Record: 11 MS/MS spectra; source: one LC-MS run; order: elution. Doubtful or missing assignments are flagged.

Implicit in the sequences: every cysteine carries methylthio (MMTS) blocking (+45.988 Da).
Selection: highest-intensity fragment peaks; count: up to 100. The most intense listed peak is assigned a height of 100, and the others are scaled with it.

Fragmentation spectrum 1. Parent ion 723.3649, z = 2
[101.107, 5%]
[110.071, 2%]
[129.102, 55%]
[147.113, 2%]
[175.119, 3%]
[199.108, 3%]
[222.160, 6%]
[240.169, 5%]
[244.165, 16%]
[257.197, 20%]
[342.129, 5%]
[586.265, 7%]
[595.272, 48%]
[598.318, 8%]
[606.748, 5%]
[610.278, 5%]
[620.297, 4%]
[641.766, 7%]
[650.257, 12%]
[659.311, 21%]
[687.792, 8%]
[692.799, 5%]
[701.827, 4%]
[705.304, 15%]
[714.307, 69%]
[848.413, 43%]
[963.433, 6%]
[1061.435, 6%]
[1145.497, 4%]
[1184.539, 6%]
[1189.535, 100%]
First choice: KKPEDPSEAPTPK with a sodium ion in place of a proton (+21.982 Da) (unlocalised)
Match probability: 0.90
Observed mass: 1444.715 Da
Explained peaks: 101.11 is a1; 129.10 is y1-H2O; 147.11 is y1; 199.11 is int PT; 240.17 is b2-NH3; 244.17 is y2; 257.20 is b2; 342.13 is int PED; 586.27 is y11-H2O++; 595.27 is y11++; 598.32 is b5; 848.41 is y8; 963.43 is y9; 1189.54 is y11

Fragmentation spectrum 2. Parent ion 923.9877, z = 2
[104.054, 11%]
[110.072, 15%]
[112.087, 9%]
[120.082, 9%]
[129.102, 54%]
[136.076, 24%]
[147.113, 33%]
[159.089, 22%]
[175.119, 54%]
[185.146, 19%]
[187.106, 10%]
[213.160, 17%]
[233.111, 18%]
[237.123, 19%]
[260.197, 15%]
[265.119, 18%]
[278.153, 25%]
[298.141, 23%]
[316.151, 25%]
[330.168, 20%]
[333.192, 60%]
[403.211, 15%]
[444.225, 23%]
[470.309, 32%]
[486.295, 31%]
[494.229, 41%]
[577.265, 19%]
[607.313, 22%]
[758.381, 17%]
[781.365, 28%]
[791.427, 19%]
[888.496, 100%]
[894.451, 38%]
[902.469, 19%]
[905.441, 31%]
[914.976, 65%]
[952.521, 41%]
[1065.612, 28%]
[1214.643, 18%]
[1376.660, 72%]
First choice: VLTRPNAAELPSMYQR as its M+1 isotope
Match probability: 0.90
Elemental formula: C80H132N24O24S; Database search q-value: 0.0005; Observed mass: 1845.961 Da (M+1 peak)
Explained peaks: 104.05 is imm M; 112.09 is imm R-NH3; 136.08 is imm Y; 175.12 is y1; 213.16 is b2; 470.31 is b4; 781.37 is y6; 894.45 is y7; 914.98 is precursor-NH3++; 952.52 is b9; 1065.61 is b10; 1376.66 is y12

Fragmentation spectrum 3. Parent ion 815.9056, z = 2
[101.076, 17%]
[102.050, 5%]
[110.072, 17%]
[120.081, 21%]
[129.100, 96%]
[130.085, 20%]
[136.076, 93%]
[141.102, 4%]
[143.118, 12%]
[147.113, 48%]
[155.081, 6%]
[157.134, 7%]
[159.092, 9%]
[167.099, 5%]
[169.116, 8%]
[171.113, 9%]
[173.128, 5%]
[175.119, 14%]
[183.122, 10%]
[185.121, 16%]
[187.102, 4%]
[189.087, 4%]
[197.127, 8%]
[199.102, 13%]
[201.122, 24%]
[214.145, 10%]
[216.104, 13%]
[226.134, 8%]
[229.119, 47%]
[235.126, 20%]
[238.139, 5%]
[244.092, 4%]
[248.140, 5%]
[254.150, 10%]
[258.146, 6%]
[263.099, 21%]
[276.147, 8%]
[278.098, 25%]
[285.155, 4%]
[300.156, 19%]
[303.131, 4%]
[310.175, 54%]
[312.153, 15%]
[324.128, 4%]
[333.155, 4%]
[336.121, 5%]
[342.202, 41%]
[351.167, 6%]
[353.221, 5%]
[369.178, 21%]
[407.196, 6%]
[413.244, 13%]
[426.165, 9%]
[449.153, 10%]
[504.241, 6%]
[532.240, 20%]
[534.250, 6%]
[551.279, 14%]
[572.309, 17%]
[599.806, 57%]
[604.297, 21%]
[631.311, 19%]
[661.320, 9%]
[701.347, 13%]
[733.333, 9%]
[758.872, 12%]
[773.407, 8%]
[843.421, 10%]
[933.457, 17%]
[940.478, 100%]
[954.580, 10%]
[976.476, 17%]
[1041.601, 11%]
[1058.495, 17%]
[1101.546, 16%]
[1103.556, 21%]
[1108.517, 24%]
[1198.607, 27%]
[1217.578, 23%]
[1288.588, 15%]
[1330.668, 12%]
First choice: IDLACKPGVDYVYK as its M+1 isotope
Match probability: 0.99
Elemental formula: C74H116N16O21S2; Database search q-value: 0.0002; Observed mass: 1629.797 Da (M+1 peak)
Explained peaks: 130.09 is y1-NH3; 136.08 is imm Y; 147.11 is y1; 201.12 is a2; 229.12 is b2; 254.15 is int PGV; 300.16 is int DLA; 310.18 is y2; 342.20 is b3; 369.18 is int PGVD; 413.24 is b4; 449.15 is int DLAC; 532.24 is int PGVDY; 572.31 is y4; 631.31 is int PGVDYV; 701.35 is y12++; 733.33 is b13-H2O++; 758.87 is y13++; 843.42 is y7; 940.48 is y8; 1058.50 is b10; 1217.58 is y10; 1288.59 is y11

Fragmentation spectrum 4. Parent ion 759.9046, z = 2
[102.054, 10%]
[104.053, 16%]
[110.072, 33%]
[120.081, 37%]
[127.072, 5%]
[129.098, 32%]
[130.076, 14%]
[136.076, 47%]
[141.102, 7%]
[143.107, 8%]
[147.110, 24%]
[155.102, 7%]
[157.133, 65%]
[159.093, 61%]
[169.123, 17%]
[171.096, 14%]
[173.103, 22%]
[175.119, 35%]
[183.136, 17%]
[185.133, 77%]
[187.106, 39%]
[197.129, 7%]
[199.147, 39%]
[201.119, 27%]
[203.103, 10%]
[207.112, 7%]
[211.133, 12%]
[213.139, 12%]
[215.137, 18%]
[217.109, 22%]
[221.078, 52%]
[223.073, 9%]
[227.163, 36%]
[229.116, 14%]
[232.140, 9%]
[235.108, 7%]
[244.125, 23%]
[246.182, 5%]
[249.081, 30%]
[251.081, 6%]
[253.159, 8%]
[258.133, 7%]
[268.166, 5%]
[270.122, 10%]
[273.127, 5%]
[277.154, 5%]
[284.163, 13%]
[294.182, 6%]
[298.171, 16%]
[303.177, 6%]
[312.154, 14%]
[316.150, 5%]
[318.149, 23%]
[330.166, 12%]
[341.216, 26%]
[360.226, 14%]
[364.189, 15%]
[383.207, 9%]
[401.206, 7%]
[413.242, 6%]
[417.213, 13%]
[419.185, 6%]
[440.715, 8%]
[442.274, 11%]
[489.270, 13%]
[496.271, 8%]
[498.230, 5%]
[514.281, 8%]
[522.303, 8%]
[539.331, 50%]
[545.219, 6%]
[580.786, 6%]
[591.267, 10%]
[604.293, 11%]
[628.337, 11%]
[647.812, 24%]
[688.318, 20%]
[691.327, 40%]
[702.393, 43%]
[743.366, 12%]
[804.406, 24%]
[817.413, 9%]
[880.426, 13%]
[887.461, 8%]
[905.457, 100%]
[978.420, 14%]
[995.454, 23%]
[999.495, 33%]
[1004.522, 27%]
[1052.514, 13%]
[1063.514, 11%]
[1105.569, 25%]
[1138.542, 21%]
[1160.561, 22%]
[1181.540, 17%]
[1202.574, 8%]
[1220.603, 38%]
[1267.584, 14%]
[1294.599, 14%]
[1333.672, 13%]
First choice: ALLDTVTLSDENVK as its M+1 isotope
Match probability: 0.99
Elemental formula: C65H112N16O25; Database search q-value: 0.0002; Observed mass: 1517.795 Da (M+1 peak)
Explained peaks: 102.05 is imm E; 157.13 is a2; 246.18 is y2; 312.15 is int LDT-H2O; 316.15 is int DTV; 330.17 is int LDT; 360.23 is y3; 413.24 is b4; 489.27 is y4; 496.27 is b5-H2O; 514.28 is b5; 604.29 is y5; 691.33 is y6; 804.41 is y7; 887.46 is y8-H2O; 905.46 is y8; 1004.52 is y9; 1105.57 is y10; 1202.57 is y11-H2O; 1220.60 is y11; 1333.67 is y12

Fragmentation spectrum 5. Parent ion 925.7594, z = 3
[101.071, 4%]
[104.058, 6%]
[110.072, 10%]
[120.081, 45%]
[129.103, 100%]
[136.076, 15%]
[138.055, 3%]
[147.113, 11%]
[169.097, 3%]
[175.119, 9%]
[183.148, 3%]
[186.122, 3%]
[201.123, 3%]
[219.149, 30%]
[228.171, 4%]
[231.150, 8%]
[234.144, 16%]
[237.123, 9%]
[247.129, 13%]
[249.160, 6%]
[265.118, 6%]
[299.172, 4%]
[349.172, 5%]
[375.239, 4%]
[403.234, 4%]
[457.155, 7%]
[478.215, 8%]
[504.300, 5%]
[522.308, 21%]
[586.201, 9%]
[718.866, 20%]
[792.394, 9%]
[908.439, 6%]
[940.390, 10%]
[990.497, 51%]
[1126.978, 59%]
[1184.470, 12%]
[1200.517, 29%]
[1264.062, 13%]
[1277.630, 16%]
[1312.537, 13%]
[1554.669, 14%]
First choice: FVKFPDEDEILEKDEAFEDEDSK as its M+1 isotope
Match probability: 0.90
Elemental formula: C123H180N26O47; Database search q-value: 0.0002; Observed mass: 2774.256 Da (M+1 peak)
Explained peaks: 120.08 is imm F; 129.10 is y1-H2O; 147.11 is y1; 219.15 is a2; 228.17 is int VK; 234.14 is y2; 349.17 is y3; 375.24 is b3; 457.16 is int PDED; 478.22 is y4; 504.30 is b4-H2O; 522.31 is b4; 586.20 is int PDEDE; 940.39 is y8; 1126.98 is y19++; 1184.47 is y10; 1200.52 is y20++; 1554.67 is y13

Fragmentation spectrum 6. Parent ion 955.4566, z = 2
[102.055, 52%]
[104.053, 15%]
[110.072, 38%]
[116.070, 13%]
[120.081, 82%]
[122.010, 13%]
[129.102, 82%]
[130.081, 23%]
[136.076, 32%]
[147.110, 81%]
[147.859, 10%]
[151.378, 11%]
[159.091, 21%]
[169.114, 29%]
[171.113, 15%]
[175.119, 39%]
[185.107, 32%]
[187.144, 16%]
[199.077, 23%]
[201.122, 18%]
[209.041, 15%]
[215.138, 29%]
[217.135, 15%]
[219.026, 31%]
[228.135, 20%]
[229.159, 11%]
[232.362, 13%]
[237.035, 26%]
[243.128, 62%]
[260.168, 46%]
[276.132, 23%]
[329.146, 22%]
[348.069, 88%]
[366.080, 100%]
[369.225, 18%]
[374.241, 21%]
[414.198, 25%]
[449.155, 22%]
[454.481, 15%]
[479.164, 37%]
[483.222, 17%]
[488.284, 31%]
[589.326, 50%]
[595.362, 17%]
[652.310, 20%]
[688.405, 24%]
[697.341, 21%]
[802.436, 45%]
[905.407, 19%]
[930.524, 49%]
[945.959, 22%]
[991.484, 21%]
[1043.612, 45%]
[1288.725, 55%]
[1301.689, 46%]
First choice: CSELEEELKNVTNNLK as its M+1 isotope
Match probability: 0.99
Elemental formula: C78H133N21O30S2; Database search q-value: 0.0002; Observed mass: 1908.899 Da (M+1 peak)
Explained peaks: 102.06 is imm E; 122.01 is a1; 129.10 is y1-H2O; 147.11 is y1; 201.12 is int VT; 209.04 is a2; 219.03 is b2-H2O; 237.04 is b2; 348.07 is b3-H2O; 366.08 is b3; 374.24 is y3; 479.16 is b4; 488.28 is y4; 589.33 is y5; 688.41 is y6; 802.44 is y7; 930.52 is y8; 945.96 is precursor-H2O++; 1043.61 is y9; 1301.69 is y11

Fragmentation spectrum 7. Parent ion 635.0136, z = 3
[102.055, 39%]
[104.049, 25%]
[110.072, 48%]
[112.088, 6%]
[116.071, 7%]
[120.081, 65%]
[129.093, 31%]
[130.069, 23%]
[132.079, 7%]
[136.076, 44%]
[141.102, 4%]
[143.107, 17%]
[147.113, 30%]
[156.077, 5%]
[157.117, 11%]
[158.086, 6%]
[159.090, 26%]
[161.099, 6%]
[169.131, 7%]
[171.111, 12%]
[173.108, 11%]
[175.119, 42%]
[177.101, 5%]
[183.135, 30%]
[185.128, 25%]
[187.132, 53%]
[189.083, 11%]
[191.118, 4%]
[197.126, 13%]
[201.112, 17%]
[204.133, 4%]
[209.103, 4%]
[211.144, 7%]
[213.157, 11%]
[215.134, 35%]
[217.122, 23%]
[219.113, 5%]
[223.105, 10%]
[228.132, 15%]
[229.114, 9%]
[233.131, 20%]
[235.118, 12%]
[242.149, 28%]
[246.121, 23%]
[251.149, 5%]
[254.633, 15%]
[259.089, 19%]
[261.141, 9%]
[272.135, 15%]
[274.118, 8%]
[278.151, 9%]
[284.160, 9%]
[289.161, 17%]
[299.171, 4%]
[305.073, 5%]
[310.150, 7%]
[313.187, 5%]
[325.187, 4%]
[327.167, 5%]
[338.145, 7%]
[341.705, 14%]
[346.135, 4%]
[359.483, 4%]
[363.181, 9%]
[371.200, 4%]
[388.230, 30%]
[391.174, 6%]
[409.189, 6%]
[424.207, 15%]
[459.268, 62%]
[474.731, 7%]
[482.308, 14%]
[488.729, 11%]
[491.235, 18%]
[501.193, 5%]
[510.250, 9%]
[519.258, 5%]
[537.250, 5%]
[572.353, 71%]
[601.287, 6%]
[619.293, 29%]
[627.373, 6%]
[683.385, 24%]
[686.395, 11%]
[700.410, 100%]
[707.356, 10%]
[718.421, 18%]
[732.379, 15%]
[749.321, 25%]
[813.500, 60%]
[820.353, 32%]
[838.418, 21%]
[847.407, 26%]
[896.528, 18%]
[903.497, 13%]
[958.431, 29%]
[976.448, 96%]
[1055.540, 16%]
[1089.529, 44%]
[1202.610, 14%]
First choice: HPAGQQLDEILQLAVNR as its M+1 isotope
Match probability: 0.99
Elemental formula: C82H136N26O26; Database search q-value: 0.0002; Observed mass: 1902.019 Da (M+1 peak)
Explained peaks: 102.06 is imm E; 110.07 is imm H; 112.09 is imm R-NH3; 175.12 is y1; 185.13 is int LA; 235.12 is b2; 242.15 is int QL; 246.12 is b5++; 272.14 is y2-NH3; 289.16 is y2; 310.15 is b6++; 313.19 is int QLA; 363.18 is b4; 371.20 is y3-NH3; 388.23 is y3; 424.21 is b8++; 459.27 is y4; 488.73 is b9++; 491.24 is b5; 572.35 is y5; 601.29 is b6-H2O; 619.29 is b6; 683.39 is y6-NH3; 700.41 is y6; 732.38 is b7; 813.50 is y7; 847.41 is b8; 958.43 is b9-H2O; 976.45 is b9; 1089.53 is b10; 1202.61 is b11

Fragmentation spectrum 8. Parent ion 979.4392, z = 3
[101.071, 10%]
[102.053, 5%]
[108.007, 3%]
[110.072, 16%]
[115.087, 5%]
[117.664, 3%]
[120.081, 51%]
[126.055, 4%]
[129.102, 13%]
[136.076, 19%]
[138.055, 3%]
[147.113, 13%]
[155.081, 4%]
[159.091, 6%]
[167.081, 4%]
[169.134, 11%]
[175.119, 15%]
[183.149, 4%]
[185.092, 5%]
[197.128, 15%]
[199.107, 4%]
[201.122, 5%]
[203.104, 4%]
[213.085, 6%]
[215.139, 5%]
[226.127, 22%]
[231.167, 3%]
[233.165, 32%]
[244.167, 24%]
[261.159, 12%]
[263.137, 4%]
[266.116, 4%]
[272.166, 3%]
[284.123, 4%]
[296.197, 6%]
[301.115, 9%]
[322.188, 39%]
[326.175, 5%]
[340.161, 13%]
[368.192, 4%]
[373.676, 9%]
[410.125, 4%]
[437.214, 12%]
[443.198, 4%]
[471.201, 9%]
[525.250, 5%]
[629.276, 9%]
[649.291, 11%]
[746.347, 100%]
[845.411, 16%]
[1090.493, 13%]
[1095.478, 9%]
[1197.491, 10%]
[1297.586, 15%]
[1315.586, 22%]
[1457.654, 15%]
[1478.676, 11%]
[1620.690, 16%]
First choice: IFSGGDQSFAHYFYPQNMVPPDDFR as its M+1 isotope
Match probability: 0.90
Elemental formula: C136H183N33O39S; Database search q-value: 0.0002; Observed mass: 2935.296 Da (M+1 peak)
Explained peaks: 101.07 is imm Q; 110.07 is imm H; 120.08 is imm F; 136.08 is imm Y; 169.13 is int VP-CO; 175.12 is y1; 185.09 is int PD-CO; 197.13 is int VP; 213.09 is int PD; 233.17 is a2; 261.16 is b2; 301.12 is int GDQ; 322.19 is y2; 340.16 is int PQN; 373.68 is y6++; 437.21 is y3; 471.20 is int PQNM; 649.29 is y5; 746.35 is y6; 845.41 is y7; 1090.49 is y9; 1095.48 is b19++; 1297.59 is y11-H2O; 1315.59 is y11; 1457.65 is b13; 1478.68 is y12; 1620.69 is b14

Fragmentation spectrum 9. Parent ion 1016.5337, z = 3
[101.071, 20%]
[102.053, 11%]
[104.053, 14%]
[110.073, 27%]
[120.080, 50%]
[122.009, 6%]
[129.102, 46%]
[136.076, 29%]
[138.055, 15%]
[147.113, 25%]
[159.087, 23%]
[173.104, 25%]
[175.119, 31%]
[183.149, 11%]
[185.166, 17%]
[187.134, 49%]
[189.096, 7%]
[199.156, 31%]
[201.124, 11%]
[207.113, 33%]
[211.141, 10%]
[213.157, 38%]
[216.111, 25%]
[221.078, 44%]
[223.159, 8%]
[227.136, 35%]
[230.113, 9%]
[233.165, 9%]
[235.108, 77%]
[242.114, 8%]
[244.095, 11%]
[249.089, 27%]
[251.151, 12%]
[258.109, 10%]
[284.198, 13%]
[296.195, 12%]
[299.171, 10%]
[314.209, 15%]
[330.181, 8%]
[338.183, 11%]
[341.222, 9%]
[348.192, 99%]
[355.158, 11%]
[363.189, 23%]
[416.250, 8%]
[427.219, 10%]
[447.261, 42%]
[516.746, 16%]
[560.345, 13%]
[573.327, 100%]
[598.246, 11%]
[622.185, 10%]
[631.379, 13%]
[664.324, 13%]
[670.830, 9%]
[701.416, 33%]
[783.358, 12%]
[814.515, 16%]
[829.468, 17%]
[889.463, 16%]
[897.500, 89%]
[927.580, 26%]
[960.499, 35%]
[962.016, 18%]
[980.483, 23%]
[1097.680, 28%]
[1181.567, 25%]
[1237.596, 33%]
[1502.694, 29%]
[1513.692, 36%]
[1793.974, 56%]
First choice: SFLVLASQCQEPQENEVAVLLKPISEK as its M+2 isotope
Match probability: 0.98
Elemental formula: C134H221N33O43S2; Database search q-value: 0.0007; Observed mass: 3046.579 Da (M+2 peak)
Explained peaks: 101.07 is imm Q; 120.08 is imm F; 129.10 is y1-H2O; 147.11 is y1; 201.12 is int IS; 207.11 is a2; 230.11 is int QE-CO; 235.11 is b2; 244.10 is int EN; 258.11 is int QE; 284.20 is int VLA; 330.18 is b3-H2O; 348.19 is b3; 355.16 is int QEP; 363.19 is y3; 427.22 is int PISE; 447.26 is b4; 560.35 is b5; 573.33 is y5; 598.25 is int PQENE; 631.38 is b6; 701.42 is y6; 814.52 is y7; 897.50 is y16++; 927.58 is y8; 962.02 is y17++; 1097.68 is y10; 1793.97 is y16

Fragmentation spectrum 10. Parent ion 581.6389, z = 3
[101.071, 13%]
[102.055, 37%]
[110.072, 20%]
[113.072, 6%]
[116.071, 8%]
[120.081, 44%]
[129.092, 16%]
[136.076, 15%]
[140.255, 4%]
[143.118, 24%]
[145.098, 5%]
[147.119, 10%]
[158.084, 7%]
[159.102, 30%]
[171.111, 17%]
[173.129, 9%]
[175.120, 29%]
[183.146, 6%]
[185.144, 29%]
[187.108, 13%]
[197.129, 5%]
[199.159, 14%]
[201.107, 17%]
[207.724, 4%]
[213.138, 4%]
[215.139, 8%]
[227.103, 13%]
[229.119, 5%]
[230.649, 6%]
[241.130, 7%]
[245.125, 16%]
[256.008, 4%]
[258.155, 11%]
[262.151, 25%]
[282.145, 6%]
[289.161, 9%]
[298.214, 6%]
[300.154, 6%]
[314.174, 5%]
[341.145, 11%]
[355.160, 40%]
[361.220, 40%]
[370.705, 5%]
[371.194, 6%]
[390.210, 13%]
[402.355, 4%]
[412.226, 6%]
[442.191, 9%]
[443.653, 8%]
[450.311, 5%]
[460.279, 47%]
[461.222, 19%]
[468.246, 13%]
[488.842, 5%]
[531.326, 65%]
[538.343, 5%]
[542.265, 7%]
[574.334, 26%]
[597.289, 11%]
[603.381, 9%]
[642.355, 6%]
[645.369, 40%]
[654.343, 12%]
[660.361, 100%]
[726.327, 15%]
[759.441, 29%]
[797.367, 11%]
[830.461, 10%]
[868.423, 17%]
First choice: VSPEQIEEAVEAVVSR as its M+1 isotope
Match probability: 0.99
Elemental formula: C74H124N20O28; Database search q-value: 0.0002; Observed mass: 1741.895 Da (M+1 peak)
Explained peaks: 101.07 is imm Q; 102.06 is imm E; 175.12 is y1; 187.11 is b2; 230.65 is y4++; 245.13 is y2-NH3; 262.15 is y2; 282.15 is int EAV-H2O; 300.15 is int EAV; 355.16 is int PEQ; 361.22 is y3; 371.19 is int EQI; 442.19 is int SPEQ; 460.28 is y4; 468.25 is int PEQI; 531.33 is y5; 597.29 is int PEQIE; 642.36 is y6-H2O; 654.34 is b6; 660.36 is y6; 726.33 is int PEQIEE; 759.44 is y7; 830.46 is y8

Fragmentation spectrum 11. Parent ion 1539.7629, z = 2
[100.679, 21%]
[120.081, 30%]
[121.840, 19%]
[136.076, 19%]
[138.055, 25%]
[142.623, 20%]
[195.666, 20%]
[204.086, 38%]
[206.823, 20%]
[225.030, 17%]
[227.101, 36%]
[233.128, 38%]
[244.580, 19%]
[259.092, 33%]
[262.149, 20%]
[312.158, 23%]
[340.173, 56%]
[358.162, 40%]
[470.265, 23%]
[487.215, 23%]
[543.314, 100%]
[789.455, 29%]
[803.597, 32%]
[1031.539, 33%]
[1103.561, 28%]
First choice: EEVFPYPEISNEELQEINQFVGPIEK as its M+1 isotope
Match probability: 0.55
Alternative assignments: another sequence or form (0.45)
Observed mass: 3077.511 Da (M+1 peak)
Explained peaks: 120.08 is imm F; 136.08 is imm Y; 227.10 is int PE; 259.09 is b2; 358.16 is b3; 487.22 is b4-H2O; 543.31 is y5; 789.46 is y7; 1031.54 is y9

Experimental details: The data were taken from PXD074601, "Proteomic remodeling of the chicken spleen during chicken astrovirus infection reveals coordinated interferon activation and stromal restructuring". Material from Gallus gallus was analysed. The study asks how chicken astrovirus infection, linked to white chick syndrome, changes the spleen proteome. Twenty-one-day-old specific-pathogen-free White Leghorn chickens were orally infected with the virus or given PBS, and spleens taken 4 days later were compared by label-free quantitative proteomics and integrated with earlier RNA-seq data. The sample: strain: specific-pathogen-free White Leghorn; material: spleen; time: 4 days post-infection. The proteins had been digested by trypsin. What were the spectra measured on? Q Exactive.